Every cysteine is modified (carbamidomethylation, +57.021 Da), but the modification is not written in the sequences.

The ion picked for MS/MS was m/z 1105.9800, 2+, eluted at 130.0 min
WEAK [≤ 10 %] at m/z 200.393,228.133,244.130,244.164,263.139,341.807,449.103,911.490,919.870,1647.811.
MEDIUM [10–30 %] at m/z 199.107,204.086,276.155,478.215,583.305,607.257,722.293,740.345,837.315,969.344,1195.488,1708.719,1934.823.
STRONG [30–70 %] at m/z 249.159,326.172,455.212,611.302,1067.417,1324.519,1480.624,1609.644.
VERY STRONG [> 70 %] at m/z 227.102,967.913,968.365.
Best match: YIPEVEGVEQVMDDESDEK, very high, 99%
Explained intensity: 88%; Backbone bonds with an ion: 13 of 18; Species: Homo sapiens; Order not fixed by the main ion series: Y1-I2, P3-E4, G7-V8, S16-D17, E18-K19
Annotation:
- internal PE-CO, 199.107
- internal PE, 227.102
- internal QV, 228.133
- a(2), 249.159
- y(2), 276.155
- internal PEV, 326.172
- internal PEVE, 455.212
- y(4), 478.215
- y(5), 607.257
- internal PEVEGV, 611.302
- y(6), 722.293
- y(7), 837.315
- y(17)²⁺, 967.913
- y(8), 968.365
- y(9), 1067.417
- y(10), 1195.488
- y(11), 1324.519
- y(13), 1480.624
- y(14), 1609.644
- y(15), 1708.719
- y(17), 1934.823

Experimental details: The sample material stems from Homo sapiens. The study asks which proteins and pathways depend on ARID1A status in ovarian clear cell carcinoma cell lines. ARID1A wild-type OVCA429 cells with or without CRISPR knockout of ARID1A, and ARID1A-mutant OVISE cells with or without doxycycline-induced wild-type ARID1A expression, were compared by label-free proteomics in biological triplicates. How were the ions fragmented? By HCD.